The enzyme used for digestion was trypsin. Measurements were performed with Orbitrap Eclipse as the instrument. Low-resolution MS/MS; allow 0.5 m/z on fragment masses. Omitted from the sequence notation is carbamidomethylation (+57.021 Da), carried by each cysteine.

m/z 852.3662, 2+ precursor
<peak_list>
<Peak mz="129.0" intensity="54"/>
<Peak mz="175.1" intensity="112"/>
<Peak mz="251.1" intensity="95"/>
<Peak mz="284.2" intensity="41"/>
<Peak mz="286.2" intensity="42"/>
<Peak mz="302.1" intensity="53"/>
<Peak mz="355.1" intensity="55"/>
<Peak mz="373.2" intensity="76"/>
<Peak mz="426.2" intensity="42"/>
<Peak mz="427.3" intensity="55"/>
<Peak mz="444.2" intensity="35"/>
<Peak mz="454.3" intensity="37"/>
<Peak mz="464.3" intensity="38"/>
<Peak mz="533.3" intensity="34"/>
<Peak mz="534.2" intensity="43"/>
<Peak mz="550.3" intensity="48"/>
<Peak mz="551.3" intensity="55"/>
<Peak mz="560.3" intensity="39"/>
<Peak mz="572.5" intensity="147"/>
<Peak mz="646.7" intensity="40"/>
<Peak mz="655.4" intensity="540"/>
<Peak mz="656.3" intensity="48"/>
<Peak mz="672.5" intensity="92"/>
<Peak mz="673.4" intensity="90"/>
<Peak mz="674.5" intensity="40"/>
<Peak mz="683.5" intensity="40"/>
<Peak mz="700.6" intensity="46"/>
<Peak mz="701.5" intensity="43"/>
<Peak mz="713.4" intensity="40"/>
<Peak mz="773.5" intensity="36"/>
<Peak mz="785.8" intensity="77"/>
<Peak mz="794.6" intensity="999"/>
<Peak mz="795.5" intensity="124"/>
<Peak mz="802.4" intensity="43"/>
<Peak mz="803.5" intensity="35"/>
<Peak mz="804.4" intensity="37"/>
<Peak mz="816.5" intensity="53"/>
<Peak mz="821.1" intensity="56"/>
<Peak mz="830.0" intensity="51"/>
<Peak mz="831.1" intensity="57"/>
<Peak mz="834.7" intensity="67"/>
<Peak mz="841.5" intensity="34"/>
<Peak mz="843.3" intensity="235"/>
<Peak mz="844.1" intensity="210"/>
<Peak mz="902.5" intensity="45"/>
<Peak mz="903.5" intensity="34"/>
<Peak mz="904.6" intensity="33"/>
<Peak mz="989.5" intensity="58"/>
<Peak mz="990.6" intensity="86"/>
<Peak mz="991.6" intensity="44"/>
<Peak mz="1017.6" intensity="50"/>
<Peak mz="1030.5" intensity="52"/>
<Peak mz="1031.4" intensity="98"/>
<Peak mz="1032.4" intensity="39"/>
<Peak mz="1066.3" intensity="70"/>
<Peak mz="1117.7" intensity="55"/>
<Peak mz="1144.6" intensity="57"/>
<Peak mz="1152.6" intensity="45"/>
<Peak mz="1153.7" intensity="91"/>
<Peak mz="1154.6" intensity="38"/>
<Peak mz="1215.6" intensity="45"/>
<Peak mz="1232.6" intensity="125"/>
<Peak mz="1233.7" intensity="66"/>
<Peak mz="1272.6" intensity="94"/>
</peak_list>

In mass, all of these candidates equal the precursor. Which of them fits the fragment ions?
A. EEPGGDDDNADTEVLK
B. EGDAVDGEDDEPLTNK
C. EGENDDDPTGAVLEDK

Select B (EGDAVDGEDDEPLTNK).

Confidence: 0.99
Labelled peaks:
m/z 284.2: b3-H2O
m/z 302.1: b3
m/z 355.1: b4-H2O
m/z 373.2: b4
m/z 444.2: a5
m/z 454.3: b5-H2O
m/z 572.5: y5
m/z 683.5: y6-H2O
m/z 773.5: b8
m/z 816.5: y7
m/z 843.3: prec-H2O²⁺
m/z 1117.7: y10
m/z 1215.6: y11-NH3
m/z 1232.6: y11
m/z 1233.7: y11+i